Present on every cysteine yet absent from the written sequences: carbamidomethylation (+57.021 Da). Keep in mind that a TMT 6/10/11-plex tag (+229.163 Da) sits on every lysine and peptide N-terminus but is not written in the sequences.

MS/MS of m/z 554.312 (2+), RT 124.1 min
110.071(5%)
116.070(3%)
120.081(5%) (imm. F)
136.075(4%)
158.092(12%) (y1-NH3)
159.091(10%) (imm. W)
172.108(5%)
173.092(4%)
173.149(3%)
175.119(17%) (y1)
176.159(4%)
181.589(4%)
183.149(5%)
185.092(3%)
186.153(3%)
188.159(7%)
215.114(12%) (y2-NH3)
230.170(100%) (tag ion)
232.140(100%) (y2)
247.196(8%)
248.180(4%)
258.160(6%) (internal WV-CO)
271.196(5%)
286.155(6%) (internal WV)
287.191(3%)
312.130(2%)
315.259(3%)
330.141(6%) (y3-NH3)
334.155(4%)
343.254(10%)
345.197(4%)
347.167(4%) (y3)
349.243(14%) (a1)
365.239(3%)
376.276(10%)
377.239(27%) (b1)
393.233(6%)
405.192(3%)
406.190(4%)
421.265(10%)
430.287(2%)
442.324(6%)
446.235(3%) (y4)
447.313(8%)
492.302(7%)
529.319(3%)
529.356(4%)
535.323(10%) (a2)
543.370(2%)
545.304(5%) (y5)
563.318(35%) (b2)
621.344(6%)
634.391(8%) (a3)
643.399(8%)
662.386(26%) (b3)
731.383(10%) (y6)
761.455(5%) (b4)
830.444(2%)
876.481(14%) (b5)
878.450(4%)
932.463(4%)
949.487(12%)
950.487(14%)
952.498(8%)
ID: FWVVDGR 99%
Mods: only the fixed ones | Formula: C50[13C]4H79N12[15N]O12 | Calculated monoisotopic mass: 1106.6076 Da | Share of listed intensity explained: 66% | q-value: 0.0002 | Measured neutral mass: 1106.609 Da

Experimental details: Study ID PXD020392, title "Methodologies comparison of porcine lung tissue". Species sampled: Sus scrofa domesticus. Digestion of the proteins employed trypsin. The spectra come from Orbitrap Fusion Lumos, and fragmentation was by HCD.